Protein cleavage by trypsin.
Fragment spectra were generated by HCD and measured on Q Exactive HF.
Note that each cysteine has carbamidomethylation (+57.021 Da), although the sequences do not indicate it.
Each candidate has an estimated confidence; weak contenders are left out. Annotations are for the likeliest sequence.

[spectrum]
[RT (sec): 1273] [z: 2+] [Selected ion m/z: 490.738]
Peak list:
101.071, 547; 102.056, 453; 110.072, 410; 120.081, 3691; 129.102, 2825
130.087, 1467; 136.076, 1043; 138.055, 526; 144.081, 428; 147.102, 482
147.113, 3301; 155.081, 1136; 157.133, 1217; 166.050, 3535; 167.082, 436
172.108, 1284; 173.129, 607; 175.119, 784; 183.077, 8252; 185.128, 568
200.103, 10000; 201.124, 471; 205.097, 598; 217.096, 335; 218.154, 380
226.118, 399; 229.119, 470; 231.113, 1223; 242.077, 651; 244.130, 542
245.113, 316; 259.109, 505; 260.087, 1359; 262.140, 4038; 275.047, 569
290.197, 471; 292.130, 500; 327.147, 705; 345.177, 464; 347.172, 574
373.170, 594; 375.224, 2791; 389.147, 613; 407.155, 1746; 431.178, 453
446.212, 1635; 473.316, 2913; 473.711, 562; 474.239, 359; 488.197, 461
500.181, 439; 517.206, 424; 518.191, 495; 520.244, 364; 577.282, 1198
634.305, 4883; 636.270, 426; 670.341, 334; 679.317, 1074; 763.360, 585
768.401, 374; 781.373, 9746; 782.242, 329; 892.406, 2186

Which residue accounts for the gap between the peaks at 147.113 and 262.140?
Between the peaks lies a gap of 115.027, matching aspartate (D), for which the residue mass is 115.027.

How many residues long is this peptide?
Residues: 9.

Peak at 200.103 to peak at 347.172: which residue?
They sit 147.069 apart, and that matches phenylalanine (F) (residue mass 147.068).

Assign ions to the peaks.
200.103: b2
781.373: y7
183.077: b2-NH3
634.305: y6
262.140: y2
120.081: imm F
147.113: y1
129.102: y1-H2O
375.224: y3
892.406: y8-NH3
407.155: internal-FGSD
446.212: y8-H2O^2
130.087: y1-NH3
260.087: internal-GSD
172.108: a2
577.282: y5
242.077: internal-GSD-H2O
205.097: internal-FG
373.170: internal-GSDL
763.360: y7-H2O
347.172: b3
101.071: imm Q
244.130: y2-H2O
292.130: internal-FGS
201.124: internal-DL-CO
229.119: internal-DL
431.178: internal-SDLD
245.113: y2-NH3

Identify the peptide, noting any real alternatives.
AQFGSDLDK
Probability: 99%
Also possible: none found